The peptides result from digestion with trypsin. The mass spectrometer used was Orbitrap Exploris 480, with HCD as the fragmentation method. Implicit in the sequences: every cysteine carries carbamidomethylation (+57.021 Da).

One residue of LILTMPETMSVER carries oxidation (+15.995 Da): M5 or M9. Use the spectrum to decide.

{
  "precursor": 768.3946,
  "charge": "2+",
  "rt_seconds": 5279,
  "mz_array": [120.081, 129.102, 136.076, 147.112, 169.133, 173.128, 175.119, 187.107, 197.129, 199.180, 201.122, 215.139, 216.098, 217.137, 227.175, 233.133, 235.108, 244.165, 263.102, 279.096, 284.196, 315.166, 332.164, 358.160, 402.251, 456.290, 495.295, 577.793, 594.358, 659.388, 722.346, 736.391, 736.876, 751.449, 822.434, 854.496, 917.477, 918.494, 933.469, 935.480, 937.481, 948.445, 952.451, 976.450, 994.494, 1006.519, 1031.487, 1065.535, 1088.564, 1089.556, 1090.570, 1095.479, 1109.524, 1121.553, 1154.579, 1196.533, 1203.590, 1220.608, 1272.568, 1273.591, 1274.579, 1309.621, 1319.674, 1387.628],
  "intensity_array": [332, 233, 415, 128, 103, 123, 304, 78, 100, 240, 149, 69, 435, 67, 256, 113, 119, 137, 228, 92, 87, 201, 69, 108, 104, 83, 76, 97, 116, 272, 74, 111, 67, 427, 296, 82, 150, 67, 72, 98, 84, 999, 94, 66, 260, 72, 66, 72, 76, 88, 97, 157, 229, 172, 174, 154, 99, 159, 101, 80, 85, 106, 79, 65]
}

Position of the modification: M5. Written out: LILTM[+15.9949]PETMSVER. Looking at y6 at 722.346 and y8 at 948.445, the match is with M5, not with M9.

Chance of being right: 99%
Fragment assignments:
- y1, 175.119
- a2, 199.180
- b2, 227.175
- y6, 722.346
- p-CH4SO(2+), 736.391
- y8, 948.445
- y9-CH4SO, 1031.487
- y9, 1095.479
- y10, 1196.533
- y11, 1309.621